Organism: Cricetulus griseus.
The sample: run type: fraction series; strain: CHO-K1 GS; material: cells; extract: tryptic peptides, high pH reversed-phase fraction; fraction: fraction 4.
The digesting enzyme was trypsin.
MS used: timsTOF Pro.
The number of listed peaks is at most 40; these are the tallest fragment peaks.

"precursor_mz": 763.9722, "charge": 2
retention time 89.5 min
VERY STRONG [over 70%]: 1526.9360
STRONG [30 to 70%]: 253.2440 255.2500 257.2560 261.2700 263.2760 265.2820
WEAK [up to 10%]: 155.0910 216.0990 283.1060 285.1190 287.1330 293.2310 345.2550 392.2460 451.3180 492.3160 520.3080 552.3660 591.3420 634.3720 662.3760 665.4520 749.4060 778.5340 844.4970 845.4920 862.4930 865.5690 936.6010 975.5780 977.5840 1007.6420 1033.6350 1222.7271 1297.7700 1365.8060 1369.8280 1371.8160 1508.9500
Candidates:
* [TMTpro]-SQAASILTK[TMTpro] - 90%
Modifications: a TMTpro tag on the N-terminus and a TMTpro tag on K9
Formula: C55[13C]14H121N13[15N]4O20
Calculated mass: 1525.9325 Da
Matched intensity: 28%
Bond coverage: 8 of 8
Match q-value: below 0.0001
From protein: Structural maintenance of chromosomes protein (Smc2, A0A9J7JAN7)
Species: Cricetulus griseus
Ion assignments: 392.2460 b1 | 451.3180 y1 | 492.3160 a2 | 520.3080 b2 | 552.3660 y2 | 591.3420 b3 | 662.3760 b4 | 665.4520 y3 | 749.4060 b5 | 778.5340 y4 | 862.4930 b6 | 865.5690 y5 | 936.6010 y6 | 975.5780 b7 | 1007.6420 y7 | 1526.9360 precursor